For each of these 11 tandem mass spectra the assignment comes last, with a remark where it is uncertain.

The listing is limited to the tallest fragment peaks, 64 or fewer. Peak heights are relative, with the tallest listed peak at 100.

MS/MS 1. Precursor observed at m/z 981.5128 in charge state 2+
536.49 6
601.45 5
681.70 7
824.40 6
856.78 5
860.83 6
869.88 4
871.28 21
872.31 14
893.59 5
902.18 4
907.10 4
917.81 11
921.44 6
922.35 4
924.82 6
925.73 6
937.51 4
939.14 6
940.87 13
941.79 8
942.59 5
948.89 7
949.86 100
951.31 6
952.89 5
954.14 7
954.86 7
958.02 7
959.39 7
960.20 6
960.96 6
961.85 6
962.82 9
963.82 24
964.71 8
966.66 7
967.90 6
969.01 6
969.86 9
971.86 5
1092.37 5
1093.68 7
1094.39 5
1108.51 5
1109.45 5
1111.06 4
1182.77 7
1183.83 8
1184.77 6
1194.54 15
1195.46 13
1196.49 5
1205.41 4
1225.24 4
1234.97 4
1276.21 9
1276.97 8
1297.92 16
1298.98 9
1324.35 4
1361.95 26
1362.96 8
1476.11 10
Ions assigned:
601.45,b5+
856.78,y7+
1361.95,y11+
1362.96,y11+ iso1
1476.11,y12+
Top hit: LPYLNPM[+15.9949]NM[+15.9949]LQVEVLR 0.90

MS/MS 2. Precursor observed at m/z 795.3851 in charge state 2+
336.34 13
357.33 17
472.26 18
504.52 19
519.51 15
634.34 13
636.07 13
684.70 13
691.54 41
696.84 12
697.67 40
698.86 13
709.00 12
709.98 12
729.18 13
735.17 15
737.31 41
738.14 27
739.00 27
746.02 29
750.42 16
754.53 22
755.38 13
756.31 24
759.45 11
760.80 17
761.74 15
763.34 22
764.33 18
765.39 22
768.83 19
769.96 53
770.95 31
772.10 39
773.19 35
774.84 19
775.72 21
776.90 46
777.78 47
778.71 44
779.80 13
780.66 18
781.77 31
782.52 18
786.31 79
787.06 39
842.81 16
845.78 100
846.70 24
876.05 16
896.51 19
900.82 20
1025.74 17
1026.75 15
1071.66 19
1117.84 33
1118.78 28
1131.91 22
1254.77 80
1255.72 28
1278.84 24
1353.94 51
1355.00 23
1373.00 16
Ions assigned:
336.34,b3+
519.51,y5+
634.34,y6+
746.02,y13++
781.77,y7+
786.31,prec-H2O++
896.51,y8+
1025.74,y9+
1071.66,b9+
1254.77,y11+
1353.94,y12+
1355.00,y12+ iso1
1373.00,b12+
Top hit: VHVTQEDFDMAVAK 0.99

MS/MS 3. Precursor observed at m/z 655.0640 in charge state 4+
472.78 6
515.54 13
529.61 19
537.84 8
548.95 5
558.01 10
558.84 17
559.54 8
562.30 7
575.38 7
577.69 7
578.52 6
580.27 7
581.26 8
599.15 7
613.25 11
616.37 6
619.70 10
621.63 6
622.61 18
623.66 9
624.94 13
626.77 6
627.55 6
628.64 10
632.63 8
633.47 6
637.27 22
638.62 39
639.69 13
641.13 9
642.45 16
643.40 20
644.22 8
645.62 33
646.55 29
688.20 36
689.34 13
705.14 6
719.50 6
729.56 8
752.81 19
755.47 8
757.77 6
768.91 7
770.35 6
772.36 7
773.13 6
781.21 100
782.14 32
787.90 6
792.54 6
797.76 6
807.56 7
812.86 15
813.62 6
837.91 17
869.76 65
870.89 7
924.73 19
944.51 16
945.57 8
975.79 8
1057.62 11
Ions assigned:
529.61,b8++
558.01,b9++
622.61,b10++
638.62,y12++
688.20,y13++
729.56,b12++
752.81,y14++
781.21,y15++
837.91,y16++
944.51,b7+
945.57,b7+ iso1
1057.62,b8+
Top hit: DMM[+15.9949]HSYYIGEVDSATLPAKPTFK 0.45 / DM[+15.9949]MHSYYIGEVDSATLPAKPTFK 0.40
Localization is not certain.

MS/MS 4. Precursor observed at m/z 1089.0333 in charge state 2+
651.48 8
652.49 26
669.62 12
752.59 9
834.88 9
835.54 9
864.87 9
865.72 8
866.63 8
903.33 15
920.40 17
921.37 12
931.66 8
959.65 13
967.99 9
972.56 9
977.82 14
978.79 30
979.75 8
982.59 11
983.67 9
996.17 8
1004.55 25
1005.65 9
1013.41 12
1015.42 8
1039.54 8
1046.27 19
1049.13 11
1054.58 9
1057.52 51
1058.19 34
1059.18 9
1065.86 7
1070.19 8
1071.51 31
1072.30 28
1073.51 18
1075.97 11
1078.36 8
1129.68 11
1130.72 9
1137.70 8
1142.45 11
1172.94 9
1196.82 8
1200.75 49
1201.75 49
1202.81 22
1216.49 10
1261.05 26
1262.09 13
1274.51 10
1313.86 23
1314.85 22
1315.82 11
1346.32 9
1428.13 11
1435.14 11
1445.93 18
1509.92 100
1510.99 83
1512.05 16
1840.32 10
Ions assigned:
652.49,a7+
752.59,y6+
864.87,b9+
920.40,y16++
959.65,b10-H2O+
977.82,b10+
1137.70,a12+
1200.75,y10+
1313.86,y11+
1314.85,y11+ iso1
Top hit: LGPAPDEALISTIM[+15.9949]EM[+15.9949]GFPR 0.60

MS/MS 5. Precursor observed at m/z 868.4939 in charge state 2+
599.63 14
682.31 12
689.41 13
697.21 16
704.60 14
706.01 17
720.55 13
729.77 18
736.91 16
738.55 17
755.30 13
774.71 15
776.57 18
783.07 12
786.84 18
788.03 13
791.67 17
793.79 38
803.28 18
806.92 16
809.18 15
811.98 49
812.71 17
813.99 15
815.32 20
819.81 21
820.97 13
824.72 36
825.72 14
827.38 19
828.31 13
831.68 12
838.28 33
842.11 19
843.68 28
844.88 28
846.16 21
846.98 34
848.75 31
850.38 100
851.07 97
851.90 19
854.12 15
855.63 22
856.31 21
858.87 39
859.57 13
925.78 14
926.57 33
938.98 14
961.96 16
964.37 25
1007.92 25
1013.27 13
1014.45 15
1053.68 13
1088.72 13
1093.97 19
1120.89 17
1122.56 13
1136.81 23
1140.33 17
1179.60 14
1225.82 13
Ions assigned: none
Top hit: unidentified

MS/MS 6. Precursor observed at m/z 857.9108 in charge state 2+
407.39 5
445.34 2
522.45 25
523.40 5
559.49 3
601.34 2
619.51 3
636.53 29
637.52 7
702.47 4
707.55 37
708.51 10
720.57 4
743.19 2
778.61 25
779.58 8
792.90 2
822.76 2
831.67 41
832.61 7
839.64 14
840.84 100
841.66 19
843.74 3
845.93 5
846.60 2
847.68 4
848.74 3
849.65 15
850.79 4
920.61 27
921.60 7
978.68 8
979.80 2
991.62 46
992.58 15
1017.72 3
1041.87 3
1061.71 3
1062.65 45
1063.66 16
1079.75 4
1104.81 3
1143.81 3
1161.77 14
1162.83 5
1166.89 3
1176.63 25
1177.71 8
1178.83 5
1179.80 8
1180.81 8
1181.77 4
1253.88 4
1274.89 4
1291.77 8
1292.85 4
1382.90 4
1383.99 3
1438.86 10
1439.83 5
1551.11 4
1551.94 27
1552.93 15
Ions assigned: none
Top hit: no confident match

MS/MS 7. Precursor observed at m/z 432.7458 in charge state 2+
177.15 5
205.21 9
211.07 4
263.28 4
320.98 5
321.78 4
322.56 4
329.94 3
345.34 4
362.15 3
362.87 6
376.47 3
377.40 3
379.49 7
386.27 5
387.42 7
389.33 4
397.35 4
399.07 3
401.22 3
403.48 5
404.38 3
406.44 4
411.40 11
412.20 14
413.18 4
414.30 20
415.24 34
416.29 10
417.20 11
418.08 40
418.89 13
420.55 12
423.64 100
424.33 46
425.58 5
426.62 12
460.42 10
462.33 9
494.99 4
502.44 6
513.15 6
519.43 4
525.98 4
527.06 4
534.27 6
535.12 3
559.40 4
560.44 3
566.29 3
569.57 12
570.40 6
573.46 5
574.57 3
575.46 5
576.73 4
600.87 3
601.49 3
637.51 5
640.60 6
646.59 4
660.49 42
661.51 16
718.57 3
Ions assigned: none
Top hit: unknown

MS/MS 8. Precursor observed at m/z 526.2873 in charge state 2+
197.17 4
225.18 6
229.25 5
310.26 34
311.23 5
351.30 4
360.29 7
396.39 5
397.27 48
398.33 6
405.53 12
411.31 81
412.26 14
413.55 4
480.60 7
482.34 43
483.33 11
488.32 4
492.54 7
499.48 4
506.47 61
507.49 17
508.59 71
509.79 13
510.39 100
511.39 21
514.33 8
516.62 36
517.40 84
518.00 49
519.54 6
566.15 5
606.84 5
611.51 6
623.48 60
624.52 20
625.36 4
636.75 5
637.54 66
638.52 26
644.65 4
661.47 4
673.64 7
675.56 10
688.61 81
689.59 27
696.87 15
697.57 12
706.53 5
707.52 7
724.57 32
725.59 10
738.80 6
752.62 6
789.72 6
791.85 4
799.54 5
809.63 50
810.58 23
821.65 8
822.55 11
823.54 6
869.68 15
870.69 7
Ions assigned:
225.18,b2-H2O+
310.26,y2+
397.27,b4-H2O+
398.33,b4-H2O+ iso1
405.53,y7++
411.31,y3+
412.26,y3+ iso1
510.39,b5-H2O+
511.39,b5-H2O+ iso1
517.40,prec-H2O++
623.48,b6-H2O+
624.52,b6-H2O+ iso1
637.54,y5+
638.52,y5+ iso1
724.57,b7-H2O+
725.59,b7-H2O+ iso1
752.62,y6+
809.63,y7+
810.58,y7+ iso1
Top hit: ELGDILTYK 0.80

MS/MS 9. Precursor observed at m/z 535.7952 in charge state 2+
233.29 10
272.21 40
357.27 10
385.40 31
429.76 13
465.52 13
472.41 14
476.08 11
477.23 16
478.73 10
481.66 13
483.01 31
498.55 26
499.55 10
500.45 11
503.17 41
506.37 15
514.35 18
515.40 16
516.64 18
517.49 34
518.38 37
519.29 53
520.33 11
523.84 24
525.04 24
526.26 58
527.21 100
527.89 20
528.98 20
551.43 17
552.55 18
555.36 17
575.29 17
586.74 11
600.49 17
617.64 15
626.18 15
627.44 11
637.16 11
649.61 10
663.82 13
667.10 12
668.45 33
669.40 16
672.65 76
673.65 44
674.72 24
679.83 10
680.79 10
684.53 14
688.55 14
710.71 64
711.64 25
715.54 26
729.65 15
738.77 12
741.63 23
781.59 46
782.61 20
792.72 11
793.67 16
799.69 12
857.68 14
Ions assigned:
272.21,y2+
385.40,y3+
498.55,y4+
499.55,y4+ iso1
527.21,prec-H2O++
555.36,b6-H2O+
627.44,y5+
668.45,b7-H2O+
669.40,b7-H2O+ iso1
684.53,y6+
741.63,y7+
781.59,b8-H2O+
782.61,b8-H2O+ iso1
799.69,b8+
Top hit: ESLGGEIIPR 0.80

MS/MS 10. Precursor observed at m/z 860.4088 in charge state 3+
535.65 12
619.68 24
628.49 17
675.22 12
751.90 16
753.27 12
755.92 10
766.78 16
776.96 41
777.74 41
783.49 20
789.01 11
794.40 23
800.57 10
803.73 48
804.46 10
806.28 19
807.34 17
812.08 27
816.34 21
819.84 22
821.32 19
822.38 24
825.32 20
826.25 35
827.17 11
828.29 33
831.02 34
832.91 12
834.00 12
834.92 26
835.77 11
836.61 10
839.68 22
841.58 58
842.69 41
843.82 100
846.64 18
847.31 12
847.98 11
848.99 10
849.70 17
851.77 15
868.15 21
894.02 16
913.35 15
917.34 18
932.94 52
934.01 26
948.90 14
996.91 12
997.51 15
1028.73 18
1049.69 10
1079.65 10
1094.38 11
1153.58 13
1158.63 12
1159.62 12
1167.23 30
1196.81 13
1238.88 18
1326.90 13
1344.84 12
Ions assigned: none
Top hit: unassigned

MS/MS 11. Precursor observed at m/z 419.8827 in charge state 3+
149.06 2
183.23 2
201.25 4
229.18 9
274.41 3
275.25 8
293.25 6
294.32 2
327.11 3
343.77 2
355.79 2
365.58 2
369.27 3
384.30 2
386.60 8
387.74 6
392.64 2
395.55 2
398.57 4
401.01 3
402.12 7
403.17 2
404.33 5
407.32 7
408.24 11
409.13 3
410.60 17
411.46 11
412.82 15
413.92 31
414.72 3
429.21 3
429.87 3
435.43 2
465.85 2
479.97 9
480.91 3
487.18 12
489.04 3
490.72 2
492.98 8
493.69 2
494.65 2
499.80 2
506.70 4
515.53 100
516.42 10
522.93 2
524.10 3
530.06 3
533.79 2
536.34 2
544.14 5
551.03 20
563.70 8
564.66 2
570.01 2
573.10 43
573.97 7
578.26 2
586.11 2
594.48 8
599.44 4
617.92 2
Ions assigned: none
Top hit: unidentified

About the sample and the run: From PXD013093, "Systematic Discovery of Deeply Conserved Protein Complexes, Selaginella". The sample was prepared from Selaginella moellendorffii. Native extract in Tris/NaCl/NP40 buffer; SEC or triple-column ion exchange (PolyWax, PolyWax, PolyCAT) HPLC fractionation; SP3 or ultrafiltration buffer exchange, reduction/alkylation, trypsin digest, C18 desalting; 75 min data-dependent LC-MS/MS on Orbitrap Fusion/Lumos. The peptides result from digestion with trypsin. Measured on Orbitrap Fusion Lumos. Low-resolution MS/MS; allow 0.5 m/z on fragment masses.